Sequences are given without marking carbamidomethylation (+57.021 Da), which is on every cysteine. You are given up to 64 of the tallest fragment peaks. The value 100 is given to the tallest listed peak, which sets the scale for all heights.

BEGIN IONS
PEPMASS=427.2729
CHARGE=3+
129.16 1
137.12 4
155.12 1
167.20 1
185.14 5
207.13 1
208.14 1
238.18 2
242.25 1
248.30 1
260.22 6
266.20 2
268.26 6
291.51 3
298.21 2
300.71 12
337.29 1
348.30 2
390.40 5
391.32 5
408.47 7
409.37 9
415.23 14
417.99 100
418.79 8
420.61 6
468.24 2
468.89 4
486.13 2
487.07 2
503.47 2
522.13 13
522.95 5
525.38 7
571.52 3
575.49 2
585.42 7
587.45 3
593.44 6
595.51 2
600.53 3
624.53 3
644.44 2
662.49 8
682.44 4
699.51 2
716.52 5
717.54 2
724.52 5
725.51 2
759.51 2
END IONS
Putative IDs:
  ETLAK[Label:13C(6)15N(2)]EPLVK[Label:13C(6)15N(2)]K[Label:13C(6)15N(2)] (confidence 0.99)
Modifications: a heavy SILAC label on K5, a heavy SILAC label on K10 and a heavy SILAC label on K11
Molecular formula: C39[13C]18H102N8[15N]6O17
Mass error: -0.4 ppm
Matched intensity: 18%
Bond coverage: 5 of 10
Species: Staphylococcus aureus
Observed mass: 1278.797 Da
Residues the ladder does not order: E1-T2, K5-E6, P7-L8, V9-K11
Fragment assignments:
* 300.71 = y5²⁺
* 390.40 = y3
* 415.23 = b4
* 468.89 = y8²⁺
* 525.38 = y9²⁺
* 600.53 = y5
* 662.49 = b6-H2O

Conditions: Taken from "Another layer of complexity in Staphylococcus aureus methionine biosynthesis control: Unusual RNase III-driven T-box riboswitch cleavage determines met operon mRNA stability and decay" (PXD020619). The sample is from Staphylococcus aureus subsp. aureus str. Newman. Conditions of this sample: strain: Newman; material: cells; medium: chemically defined medium without methionine; treatment: methionine addition after methionine deprivation; dose: 10 mM methionine. For digestion, trypsin was used. Fragment m/z values are accurate only to about 0.5.